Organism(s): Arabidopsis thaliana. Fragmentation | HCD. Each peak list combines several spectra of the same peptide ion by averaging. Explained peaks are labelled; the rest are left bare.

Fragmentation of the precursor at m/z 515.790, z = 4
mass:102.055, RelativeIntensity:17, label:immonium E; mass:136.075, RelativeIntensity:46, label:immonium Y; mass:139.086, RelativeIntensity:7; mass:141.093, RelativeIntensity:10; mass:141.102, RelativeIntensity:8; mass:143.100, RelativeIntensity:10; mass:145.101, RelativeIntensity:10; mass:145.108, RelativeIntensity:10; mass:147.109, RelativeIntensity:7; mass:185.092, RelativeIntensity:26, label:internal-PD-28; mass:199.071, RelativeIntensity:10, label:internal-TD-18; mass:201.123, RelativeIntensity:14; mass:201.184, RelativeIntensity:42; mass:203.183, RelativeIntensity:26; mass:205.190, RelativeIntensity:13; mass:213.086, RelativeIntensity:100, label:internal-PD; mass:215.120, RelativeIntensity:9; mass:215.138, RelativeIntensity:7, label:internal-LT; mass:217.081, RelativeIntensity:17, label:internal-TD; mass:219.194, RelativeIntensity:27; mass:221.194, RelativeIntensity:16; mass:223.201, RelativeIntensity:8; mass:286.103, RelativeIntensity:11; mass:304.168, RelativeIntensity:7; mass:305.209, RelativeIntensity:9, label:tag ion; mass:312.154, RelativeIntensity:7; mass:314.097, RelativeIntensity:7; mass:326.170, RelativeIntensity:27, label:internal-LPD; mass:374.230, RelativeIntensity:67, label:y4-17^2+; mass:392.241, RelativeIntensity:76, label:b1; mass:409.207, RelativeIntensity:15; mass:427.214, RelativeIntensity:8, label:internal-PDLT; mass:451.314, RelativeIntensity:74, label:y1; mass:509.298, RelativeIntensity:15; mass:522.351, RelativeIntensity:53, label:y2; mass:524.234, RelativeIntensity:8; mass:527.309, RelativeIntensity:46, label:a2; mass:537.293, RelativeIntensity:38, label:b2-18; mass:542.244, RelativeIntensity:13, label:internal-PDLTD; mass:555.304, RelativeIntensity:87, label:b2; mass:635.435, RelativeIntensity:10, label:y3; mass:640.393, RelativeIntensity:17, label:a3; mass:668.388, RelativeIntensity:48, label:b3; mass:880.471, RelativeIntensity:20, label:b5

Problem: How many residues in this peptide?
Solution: 13 amino acid residues.

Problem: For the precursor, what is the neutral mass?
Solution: 2059.131 Da = 4 × (m/z − 1.00728).

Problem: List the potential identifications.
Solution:
1) (itraq8)-SYLPDLTDSELAK(itraq8)	0.99

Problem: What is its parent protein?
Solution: Ribulose bisphosphate carboxylase small subunit 1A, chloroplastic (RBCS-1A, P10795), residues 71 to 83.

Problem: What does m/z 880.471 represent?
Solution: For m/z 880.471, the assignment is b5: the first 5 residues (SYLPD), charge 1+.